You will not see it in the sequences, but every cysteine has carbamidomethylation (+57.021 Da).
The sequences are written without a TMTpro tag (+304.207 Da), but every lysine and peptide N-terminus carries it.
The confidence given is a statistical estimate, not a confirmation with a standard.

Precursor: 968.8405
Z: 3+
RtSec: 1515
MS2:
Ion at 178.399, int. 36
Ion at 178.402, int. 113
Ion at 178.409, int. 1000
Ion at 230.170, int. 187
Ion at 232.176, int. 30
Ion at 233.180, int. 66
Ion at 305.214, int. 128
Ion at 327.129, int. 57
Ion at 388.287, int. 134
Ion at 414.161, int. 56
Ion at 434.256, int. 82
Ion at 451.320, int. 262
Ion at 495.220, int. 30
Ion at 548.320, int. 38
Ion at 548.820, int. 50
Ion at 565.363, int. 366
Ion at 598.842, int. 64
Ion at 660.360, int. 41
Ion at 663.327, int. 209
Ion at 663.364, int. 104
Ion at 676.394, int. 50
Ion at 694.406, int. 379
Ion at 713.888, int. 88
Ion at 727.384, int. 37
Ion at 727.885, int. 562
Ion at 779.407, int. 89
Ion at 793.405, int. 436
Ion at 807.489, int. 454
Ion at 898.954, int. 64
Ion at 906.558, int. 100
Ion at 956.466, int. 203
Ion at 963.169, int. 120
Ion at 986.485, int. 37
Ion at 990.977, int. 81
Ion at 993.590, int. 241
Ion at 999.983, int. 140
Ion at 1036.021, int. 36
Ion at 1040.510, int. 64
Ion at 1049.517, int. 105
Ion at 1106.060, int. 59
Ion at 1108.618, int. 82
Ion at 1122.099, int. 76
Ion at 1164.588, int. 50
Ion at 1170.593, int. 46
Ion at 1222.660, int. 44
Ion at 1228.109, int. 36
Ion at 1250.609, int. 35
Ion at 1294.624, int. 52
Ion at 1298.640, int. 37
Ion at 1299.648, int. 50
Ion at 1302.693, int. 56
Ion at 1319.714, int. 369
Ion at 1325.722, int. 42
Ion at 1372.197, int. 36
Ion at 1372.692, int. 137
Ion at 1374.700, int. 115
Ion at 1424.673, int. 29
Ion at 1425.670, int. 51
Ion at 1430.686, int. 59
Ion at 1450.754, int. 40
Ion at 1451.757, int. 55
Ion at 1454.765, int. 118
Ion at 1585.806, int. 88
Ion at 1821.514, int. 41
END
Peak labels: y1 at 451.320 | y2 at 565.363 | y3 at 694.406 | y4 at 807.489 | y5 at 906.558 | y6 at 993.590 | y7 at 1108.618 | y8 at 1222.660 | y9 at 1319.714 | y9(2+) at 660.360 | y10 at 1450.754 | b1 at 434.256 | b3 at 663.327 | b4(2+) at 548.320 | b5(2+) at 598.842 | b6 at 1325.722 | b6(2+) at 663.364 | b7 at 1454.765 | b7(2+) at 727.885 | b8 at 1585.806 | b8(2+) at 793.405 | b10(2+) at 898.954 | b11(2+) at 956.466 | b12(2+) at 999.983 | b13(2+) at 1049.517 | b14(2+) at 1106.060 | y3-H2O at 676.394 | y9-NH3 at 1302.693 | b12-H2O(2+) at 990.977 | b13-H2O(2+) at 1040.510 | precursor-NH3(3+) at 963.169 | PND internal at 327.129 | PNDS internal at 414.161 | tag ion at 305.214 | b4(2+) iso1 at 548.820 | y10 iso1 at 1451.757
Top hit: ENDKTEEMPNDSVLENK
Match confidence: 0.99
Error: -0.3 ppm
Explained intensity: 66%
Protein match: Nuclear autoantigenic sperm protein (NASP, P49321)
Species: Homo sapiens

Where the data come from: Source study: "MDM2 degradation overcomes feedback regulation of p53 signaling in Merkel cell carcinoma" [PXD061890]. The sample material stems from Homo sapiens. Peptides were produced with trypsin as the protease. Measured on Orbitrap Fusion Lumos (HCD).